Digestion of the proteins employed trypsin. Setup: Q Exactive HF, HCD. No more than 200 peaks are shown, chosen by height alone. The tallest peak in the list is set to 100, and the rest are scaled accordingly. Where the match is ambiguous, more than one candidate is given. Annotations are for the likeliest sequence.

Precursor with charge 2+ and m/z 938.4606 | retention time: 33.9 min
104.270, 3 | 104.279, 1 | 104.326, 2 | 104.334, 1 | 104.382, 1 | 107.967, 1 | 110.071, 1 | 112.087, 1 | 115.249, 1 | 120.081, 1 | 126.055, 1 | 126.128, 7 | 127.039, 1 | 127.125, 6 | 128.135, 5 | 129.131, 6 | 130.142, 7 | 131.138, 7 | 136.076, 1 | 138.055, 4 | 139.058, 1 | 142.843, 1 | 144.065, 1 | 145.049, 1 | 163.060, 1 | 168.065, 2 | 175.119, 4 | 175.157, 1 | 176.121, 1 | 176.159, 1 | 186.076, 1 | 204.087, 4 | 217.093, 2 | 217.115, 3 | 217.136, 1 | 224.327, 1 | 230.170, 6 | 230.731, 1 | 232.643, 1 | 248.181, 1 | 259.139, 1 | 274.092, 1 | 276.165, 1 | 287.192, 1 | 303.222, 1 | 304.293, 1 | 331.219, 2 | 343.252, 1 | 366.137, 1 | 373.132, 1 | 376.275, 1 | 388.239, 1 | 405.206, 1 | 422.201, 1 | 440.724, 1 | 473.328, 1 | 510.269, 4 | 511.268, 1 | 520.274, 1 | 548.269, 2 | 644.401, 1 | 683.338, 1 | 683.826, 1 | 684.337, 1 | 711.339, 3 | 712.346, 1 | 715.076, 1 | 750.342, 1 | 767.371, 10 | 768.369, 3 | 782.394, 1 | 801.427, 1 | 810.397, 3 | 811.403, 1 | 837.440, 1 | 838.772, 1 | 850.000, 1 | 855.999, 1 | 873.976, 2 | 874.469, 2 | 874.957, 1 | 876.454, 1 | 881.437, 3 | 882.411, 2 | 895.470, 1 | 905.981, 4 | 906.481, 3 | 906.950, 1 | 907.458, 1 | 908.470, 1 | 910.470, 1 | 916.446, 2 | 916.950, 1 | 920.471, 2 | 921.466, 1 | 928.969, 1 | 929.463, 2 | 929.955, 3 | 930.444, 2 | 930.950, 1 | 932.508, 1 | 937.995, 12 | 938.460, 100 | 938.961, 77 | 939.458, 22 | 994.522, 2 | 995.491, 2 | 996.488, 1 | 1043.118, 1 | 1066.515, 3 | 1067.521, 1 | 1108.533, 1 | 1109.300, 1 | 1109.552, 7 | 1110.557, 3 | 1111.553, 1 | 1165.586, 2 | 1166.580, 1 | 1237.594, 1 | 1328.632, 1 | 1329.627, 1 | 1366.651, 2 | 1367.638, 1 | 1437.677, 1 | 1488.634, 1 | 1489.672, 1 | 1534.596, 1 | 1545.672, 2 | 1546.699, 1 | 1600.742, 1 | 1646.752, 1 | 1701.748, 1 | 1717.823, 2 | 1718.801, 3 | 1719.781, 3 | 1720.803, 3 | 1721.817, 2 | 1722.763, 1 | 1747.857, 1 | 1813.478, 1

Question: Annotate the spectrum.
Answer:
m/z 175.119: y1
m/z 276.165: y2
m/z 510.269: y4
m/z 767.371: y6
m/z 882.411: y7
m/z 995.491: y8
m/z 1066.515: y9
m/z 1165.586: y10
m/z 1328.632: y11
m/z 1545.672: y13
m/z 331.219: b1
m/z 388.239: b2
m/z 548.269: b3
m/z 711.339: b4
m/z 810.397: b5
m/z 881.437: b6
m/z 994.522: b7
m/z 1109.552: b8
m/z 1237.594: b9
m/z 1366.651: b10
m/z 1437.677: b11
m/z 1600.742: b12
m/z 259.139: y2-NH3
m/z 422.201: y3-NH3
m/z 750.342: y6-NH3
m/z 303.222: a1
m/z 520.274: a3
m/z 683.338: a4
m/z 929.463: precursor-H2O++
m/z 929.955: precursor-NH3++
m/z 938.460: precursor++
m/z 373.132: internal DQE
m/z 112.087: immonium R-NH3
m/z 136.076: immonium Y
m/z 230.170: cleaved tag
m/z 126.128: tag reporter
m/z 127.125: tag reporter
m/z 128.135: tag reporter
m/z 129.131: tag reporter
m/z 130.142: tag reporter
m/z 131.138: tag reporter
m/z 176.121: y1 13C
m/z 511.268: y4 13C
m/z 684.337: a4 13C
m/z 712.346: b4 13C
m/z 768.369: y6 13C
m/z 811.403: b5 13C
m/z 938.961: precursor++ 13C
m/z 939.458: precursor++ 13C2
m/z 996.488: y8 13C
m/z 1067.521: y9 13C
m/z 1110.557: b8 13C
m/z 1111.553: b8 13C2
m/z 1166.580: y10 13C
m/z 1329.627: y11 13C

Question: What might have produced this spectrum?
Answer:
1. [TMT6plex]-TGC[Carbamidomethyl]YVALDQEAYTR (0.99)

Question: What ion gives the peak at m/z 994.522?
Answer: It is b7 at m/z 994.522: the first 7 residues (TGCYVAL), charge 1+.

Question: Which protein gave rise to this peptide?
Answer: Arachidonate--CoA ligase (Slc27a4, A6JTS4), residues 622 to 635.